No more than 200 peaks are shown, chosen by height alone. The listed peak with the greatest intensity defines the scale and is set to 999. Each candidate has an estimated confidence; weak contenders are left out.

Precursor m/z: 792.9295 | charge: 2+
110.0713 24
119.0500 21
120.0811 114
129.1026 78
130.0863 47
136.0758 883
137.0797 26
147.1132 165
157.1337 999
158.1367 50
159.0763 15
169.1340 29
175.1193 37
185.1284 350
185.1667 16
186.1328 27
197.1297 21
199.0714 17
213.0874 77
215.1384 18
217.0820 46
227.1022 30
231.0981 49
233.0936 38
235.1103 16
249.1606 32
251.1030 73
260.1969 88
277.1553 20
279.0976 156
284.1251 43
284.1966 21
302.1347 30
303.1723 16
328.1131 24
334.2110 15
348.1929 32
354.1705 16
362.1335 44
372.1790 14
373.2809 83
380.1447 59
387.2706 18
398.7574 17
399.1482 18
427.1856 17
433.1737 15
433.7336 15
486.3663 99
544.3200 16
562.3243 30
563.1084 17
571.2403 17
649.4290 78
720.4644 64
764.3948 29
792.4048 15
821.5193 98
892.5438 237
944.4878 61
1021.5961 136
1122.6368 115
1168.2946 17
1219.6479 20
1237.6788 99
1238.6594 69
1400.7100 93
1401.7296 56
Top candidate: AIYDTEATAYLLLK
Conf.: 99%
Modifications: none | Chemical formula: C74H117N15O23 | Intensity explained: 83% | Bond coverage: 12 of 13 | Source protein: DNA polymerase III PolC-type (polC, P13267) | Protein positions: 567-580
Peak annotations: y1 147.1132, y2 260.1969, y3 373.2809, y4 486.3663, y5 649.4290, y6 720.4644, y7 821.5193, y8 892.5438, y9 1021.5961, y10 1122.6368, y11 1237.6788, y12 1400.7100, b2 185.1284, b3 348.1929, y1-H2O 129.1026, y1-NH3 130.0863, y11-H2O 1219.6479, a2 157.1337, internal DT-H2O 199.0714, internal TE-H2O 213.0874, internal DT 217.0820, internal TE 231.0981, internal IY-CO 249.1606, internal YD-CO 251.1030, internal IY 277.1553, internal YD 279.0976, internal TEA-H2O 284.1251, internal TEA 302.1347, internal YDT-H2O 362.1335, internal YDT 380.1447, imm. Y 136.0758, imm. Y+i 137.0797, a2+i 158.1367, b2+i 186.1328

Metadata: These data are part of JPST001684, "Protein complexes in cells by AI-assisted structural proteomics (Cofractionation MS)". This one is from Bacillus subtilis subsp. subtilis str. 168. The sample: strain: 168. The peptides come from proteins digested with trypsin. Instrument | Q Exactive.